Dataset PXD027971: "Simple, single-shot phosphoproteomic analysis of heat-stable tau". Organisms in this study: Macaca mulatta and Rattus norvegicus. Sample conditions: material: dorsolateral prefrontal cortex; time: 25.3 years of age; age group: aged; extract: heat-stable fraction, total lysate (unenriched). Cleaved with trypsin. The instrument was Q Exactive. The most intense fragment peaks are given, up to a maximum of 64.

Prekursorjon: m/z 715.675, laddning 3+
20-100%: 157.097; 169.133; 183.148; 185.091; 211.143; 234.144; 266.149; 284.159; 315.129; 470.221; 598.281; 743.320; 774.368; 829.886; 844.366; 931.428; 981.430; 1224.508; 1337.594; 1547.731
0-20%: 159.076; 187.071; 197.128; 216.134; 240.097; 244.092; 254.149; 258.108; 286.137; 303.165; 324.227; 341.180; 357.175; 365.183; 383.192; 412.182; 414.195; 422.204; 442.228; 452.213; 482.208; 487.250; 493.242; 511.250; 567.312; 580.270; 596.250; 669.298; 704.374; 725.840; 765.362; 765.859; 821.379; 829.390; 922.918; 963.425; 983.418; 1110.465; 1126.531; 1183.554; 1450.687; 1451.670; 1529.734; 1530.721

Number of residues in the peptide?
It has 20 residues.

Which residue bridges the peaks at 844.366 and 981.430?
The separation is 137.064, consistent with histidine (H) at residue mass 137.059.

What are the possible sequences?
SPVGEQPILNEHTFCAGMSK
Assignment confidence: 0.99
Alternative assignments: -

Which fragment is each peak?
234.144 (y2) | 365.183 (y3) | 422.204 (y4) | 493.242 (y5) | 596.250 (y6) | 743.320 (y7) | 844.366 (y8) | 981.430 (y9) | 1110.465 (y10) | 1224.508 (y11) | 1337.594 (y12) | 669.298 (y12++) | 1450.687 (y13) | 725.840 (y13++) | 1547.731 (y14) | 774.368 (y14++) | 931.428 (y17++) | 185.091 (b2) | 284.159 (b3) | 341.180 (b4) | 470.221 (b5) | 598.281 (b6) | 216.134 (y2-H2O) | 482.208 (y9-H2O++) | 765.362 (y14-H2O++) | 765.859 (y14-NH3++) | 829.390 (y15-H2O++) | 829.886 (y15-NH3++) | 922.918 (y17-NH3++) | 266.149 (b3-H2O) | 452.213 (b5-H2O) | 580.270 (b6-H2O) | 157.097 (a2) | 442.228 (a5) | 159.076 (int. GE-CO) | 169.133 (int. PV-CO) | 183.148 (int. PI-CO) | 187.071 (int. GE) | 197.128 (int. PV) | 211.143 (int. PI) | 240.097 (int. EQ-H2O) | 244.092 (int. NE) | 254.149 (int. PVG) | 258.108 (int. EQ) | 286.137 (int. VGE) | 315.129 (int. GEQ) | 324.227 (int. PIL) | 357.175 (int. LNE) | 383.192 (int. PVGE) | 412.182 (int. GEQP) | 414.195 (int. VGEQ) | 511.250 (int. PVGEQ) | 567.312 (int. PILNE) | 704.374 (int. PILNEH)

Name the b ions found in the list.
b2, b3, b4, b5 and b6.

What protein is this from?
Peptidase S1 domain-containing protein (EGK_12957, G7NQN4, Macaca mulatta), residues 307 to 326; number of other genes with the same peptide: 3.